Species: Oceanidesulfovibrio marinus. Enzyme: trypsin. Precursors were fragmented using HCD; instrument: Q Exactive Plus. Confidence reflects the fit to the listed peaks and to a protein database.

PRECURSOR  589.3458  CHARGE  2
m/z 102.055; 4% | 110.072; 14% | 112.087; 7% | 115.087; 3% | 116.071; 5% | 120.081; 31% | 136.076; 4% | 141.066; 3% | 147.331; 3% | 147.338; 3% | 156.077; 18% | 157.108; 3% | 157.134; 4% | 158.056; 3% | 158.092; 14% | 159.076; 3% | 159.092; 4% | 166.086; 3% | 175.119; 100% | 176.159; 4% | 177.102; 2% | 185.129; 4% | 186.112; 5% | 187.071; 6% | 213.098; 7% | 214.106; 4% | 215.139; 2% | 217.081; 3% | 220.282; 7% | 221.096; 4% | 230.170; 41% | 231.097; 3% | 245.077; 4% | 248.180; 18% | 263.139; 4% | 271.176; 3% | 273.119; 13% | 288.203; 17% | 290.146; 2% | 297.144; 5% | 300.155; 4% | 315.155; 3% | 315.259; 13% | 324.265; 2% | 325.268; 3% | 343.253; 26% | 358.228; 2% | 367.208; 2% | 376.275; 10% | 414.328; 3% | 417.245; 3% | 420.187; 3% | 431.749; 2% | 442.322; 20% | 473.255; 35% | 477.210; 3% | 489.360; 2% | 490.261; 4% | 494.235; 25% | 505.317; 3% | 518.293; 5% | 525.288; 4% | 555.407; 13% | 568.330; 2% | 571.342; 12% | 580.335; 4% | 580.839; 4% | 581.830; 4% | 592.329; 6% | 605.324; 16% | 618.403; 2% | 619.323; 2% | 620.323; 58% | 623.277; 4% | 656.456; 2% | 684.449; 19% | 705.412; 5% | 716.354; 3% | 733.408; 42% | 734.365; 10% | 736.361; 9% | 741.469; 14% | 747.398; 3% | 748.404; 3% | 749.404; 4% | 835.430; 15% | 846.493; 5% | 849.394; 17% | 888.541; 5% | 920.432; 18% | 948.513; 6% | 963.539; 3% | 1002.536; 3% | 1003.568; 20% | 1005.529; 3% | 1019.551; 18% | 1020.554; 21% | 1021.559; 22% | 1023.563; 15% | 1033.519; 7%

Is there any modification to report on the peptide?
Yes. Modification(s): a TMT 6/10/11-plex tag on the N-terminus.

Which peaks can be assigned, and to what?
y1 +R = 175.119, y2 +D = 290.146, y4 +GF = 494.235, y5 +E = 623.277, y6 +L = 736.361, y7 +V = 835.430, b1 +(+229.16)-L = 343.253, b2 +V = 442.322, b3 +L = 555.407, b4 +E = 684.449, b5 +G = 741.469, b6 +F = 888.541, b7 +D = 1003.568, y1-H2O = 157.108, y1-NH3 = 158.092, y2-NH3 = 273.119, y3-NH3 = 420.187, y4-NH3 = 477.210, a1 = 315.259, a2 = 414.328, a4 = 656.456, prec-H2O(2+) = 580.335, internal LEG = 300.155, imm(E) = 102.055, imm(R-NH3) = 112.087, imm(F) = 120.081, cleaved tag = 230.170, prec-H2O(2+) 13C = 580.839

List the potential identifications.
(+229.16)-LVLEGFDR [near certain]

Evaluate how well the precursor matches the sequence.
The error is +5.5 ppm relative to the theoretical m/z of 589.3426.